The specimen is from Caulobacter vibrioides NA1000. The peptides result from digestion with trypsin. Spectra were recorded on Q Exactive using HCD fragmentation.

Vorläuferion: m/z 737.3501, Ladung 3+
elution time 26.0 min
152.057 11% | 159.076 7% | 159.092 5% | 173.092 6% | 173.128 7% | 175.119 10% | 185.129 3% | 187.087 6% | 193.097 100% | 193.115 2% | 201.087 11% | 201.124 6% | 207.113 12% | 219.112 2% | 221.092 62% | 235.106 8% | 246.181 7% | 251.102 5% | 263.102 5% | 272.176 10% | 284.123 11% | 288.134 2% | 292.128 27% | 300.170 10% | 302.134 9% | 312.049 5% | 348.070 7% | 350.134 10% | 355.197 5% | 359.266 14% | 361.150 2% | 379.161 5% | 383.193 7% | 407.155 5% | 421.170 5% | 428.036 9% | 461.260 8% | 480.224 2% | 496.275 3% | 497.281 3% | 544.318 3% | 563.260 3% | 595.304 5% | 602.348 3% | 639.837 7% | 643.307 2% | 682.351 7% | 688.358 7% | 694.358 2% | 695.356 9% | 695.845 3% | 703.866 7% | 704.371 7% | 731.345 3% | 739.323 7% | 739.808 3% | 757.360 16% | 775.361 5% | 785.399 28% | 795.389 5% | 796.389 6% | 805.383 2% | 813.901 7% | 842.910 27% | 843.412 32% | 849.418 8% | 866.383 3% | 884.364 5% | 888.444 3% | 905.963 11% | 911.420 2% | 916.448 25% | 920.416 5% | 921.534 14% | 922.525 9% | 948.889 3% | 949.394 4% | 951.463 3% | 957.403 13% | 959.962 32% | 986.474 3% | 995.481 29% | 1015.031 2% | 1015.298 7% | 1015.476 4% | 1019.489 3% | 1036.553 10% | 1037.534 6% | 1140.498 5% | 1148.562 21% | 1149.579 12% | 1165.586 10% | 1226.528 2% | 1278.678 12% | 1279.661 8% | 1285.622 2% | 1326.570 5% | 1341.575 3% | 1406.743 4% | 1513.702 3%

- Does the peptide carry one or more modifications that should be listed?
  No, there is none to report.

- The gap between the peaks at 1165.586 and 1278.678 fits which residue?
  Taking the difference yields 113.092, in agreement with leucine or isoleucine (L/I), residue mass 113.084.

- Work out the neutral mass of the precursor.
  The calculation (m/z − 1.00728) × 3 returns 2209.028 Da.

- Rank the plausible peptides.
  GYASFDYQLEDYRAGDLVK (prob. 99%)

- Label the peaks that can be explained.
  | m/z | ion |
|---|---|
| 159.076 | int AS |
| 193.097 | a(2)+ |
| 207.113 | int YA-CO |
| 221.092 | b(2)+ |
| 235.106 | int YA |
| 246.181 | y(2)+ |
| 263.102 | int FD |
| 292.128 | b(3)+ |
| 350.134 | int SFD |
| 359.266 | y(3)+ |
| 361.150 | b(4)-H2O+ |
| 379.161 | b(4)+ |
| 407.155 | int DYQ |
| 421.170 | int ASFD |
| 461.260 | y(8)++ |
| 602.348 | y(6)+ |
| 639.837 | y(11)++ |
| 695.356 | y(12)-NH3++ |
| 703.866 | y(12)++ |
| 704.371 | y(12)++ iso1 |
| 731.345 | precursor-H2O+++ |
| 785.399 | y(13)++ |
| 842.910 | y(14)++ |
| 843.412 | y(14)++ iso1 |
| 916.448 | y(15)++ |
| 959.962 | y(16)++ |
| 986.474 | y(17)-H2O++ |
| 995.481 | y(17)++ |
| 1148.562 | y(10)-NH3+ |
| 1165.586 | y(10)+ |
| 1278.678 | y(11)+ |
Probable second peptide in the scan: AETVLALPMHPYLGAEDQQK [z=3] - b(2)+ 201.087, b(3)+ 302.134, y(7)+ 775.361, y(8)+ 888.444, y(11)+ 1285.622, y(13)+ 1513.702